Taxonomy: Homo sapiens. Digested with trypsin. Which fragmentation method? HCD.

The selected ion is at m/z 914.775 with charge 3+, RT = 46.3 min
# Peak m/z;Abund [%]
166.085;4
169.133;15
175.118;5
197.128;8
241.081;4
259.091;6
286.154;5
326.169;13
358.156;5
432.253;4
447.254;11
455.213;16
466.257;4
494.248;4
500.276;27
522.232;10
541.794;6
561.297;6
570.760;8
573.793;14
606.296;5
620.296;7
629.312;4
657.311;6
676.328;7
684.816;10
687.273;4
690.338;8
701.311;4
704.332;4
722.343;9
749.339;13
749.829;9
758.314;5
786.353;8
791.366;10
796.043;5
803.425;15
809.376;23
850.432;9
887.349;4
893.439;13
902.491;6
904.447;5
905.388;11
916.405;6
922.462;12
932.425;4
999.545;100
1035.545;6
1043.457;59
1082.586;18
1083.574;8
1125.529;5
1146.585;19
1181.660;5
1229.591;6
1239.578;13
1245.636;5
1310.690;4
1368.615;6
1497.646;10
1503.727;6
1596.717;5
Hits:
- VWAHYEEQPVEEVM[Oxidation]PVLEEKER (near certain)
Mods: oxidation on M14
Molecular formula: C122H184N30O40S
Backbone bonds with an ion: 18 of 21
Protein: Staphylococcal nuclease domain-containing protein 1 (SND1, Q7KZF4)
Position in protein: 657-678
Observed mass: 2741.303 Da
Stretches of unproven order: V1-W2, E7-Q8, K20-E21
Marked peaks: {"y8": 999.545, "b8": 1043.457, "y8²⁺": 500.276, "y9": 1146.585, "y9-CH4SO": 1082.586, "internal PVEE": 455.213, "y6": 803.425, "internal PV-CO": 169.133, "y9²⁺": 573.793, "b10": 1239.578, "b12²⁺": 749.339, "precursor-CH4SO³⁺": 893.439, "internal PVE": 326.169, "b12": 1497.646, "b8²⁺": 522.232, "b11²⁺": 684.816, "y14²⁺": 850.432, "b9²⁺": 570.760, "y5": 690.338, "b6": 786.353, "internal PV": 197.128, "b10²⁺": 620.296, "y7": 902.491, "y9-CH4SO²⁺": 541.794, "y12": 1503.727, "b5": 657.311, "b11": 1368.615, "internal EE": 259.091, "y4": 561.297, "b13": 1596.717, "y10": 1245.636, "y19³⁺": 796.043, "b2": 286.154, "y1": 175.118, "y3": 432.253, "internal EE-H2O": 241.081, "b4": 494.248, "y11-CH4SO": 1310.690, "a4": 466.257, "internal PVEEVM[Oxidation]": 701.311}